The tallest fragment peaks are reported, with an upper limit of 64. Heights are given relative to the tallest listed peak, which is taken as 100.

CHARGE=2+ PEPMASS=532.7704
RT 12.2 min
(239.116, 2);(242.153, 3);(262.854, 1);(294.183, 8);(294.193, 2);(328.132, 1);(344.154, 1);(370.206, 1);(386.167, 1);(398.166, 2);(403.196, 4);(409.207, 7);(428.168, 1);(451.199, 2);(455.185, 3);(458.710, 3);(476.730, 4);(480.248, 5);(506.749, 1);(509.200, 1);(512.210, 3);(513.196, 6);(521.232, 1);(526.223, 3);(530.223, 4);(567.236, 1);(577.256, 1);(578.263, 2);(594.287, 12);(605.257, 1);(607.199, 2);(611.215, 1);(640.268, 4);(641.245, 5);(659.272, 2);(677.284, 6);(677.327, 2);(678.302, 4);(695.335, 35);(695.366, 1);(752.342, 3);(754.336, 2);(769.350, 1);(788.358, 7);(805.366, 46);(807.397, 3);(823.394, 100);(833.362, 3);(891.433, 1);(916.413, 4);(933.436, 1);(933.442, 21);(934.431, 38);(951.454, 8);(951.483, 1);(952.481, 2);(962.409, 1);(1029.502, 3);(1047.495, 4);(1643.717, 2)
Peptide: LQQTNADFK
Certainty: firm, 99%
Calculated monoisotopic mass: 1063.5298 Da | Mass error: -3.4 ppm | Bond coverage: 7 of 8
Annotation: b2 at 242.15, y2 at 294.18, QTN internal at 344.15, b3 at 370.21, y7-18^2+ at 403.20, y3 at 409.21, y4 at 480.25, y5-17 at 577.26, y5 at 594.29, y6-18 at 677.33, y6-17 at 678.30, y6 at 695.34, b7-17 at 754.34, y7 at 823.39, y8-18 at 933.44, y8-17 at 934.43, y8 at 951.45

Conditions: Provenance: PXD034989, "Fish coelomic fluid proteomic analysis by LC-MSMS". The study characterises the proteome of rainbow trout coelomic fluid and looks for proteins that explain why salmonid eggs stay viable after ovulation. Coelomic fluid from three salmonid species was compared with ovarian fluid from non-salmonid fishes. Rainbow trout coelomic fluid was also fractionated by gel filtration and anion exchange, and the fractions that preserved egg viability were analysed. Conditions of this sample: organism: Oncorhynchus mykiss. Cleavage enzyme: trypsin. Mass spectrometer used: timsTOF Pro.